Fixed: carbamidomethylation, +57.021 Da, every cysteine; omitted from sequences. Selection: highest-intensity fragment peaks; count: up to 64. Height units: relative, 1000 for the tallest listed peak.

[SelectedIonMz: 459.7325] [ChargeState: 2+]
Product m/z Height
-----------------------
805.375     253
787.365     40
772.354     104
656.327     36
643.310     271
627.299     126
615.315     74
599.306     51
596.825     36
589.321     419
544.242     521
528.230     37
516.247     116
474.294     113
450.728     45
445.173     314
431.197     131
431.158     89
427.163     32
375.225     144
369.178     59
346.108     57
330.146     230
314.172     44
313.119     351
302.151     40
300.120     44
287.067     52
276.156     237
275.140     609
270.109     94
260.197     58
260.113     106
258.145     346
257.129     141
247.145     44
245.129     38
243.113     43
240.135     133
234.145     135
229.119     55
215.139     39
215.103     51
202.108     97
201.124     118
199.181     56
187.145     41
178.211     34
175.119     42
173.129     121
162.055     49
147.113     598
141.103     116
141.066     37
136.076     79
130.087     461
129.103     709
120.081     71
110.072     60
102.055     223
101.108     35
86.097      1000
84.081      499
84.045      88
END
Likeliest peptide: IN(+0.98)KNGDEK, 95%
Modifications: deamidation on N2; Monoisotopic mass: 917.4454 Da; Intensity explained: 54%; Cleavages seen: 4 of 7; Observed mass: 917.450 Da; Stretches of unproven order: K3-D6
What each peak is: Imm-L/I 86.097 | y1-H2O 129.103 | y1 147.113 | y5-H2O 544.242 | Imm-K-NH3 84.081 | y1-NH3 130.087 | y2-H2O 258.145 | b6 643.310 | y7 805.375 | y2 276.156 | Imm-E 102.055 | a2 201.124 | b7 772.354 | Imm-E-H2O 84.045 | a6 615.315 | b2 229.119 | prec-H2O++ 450.728 | y7-H2O 787.365 | Imm-K 101.108

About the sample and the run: Sample origin: Borreliella burgdorferi. The sample: run type: fraction series; strain: B31-5A4; extract: total proteome, high pH reversed-phase fractionation; fraction: fraction 10.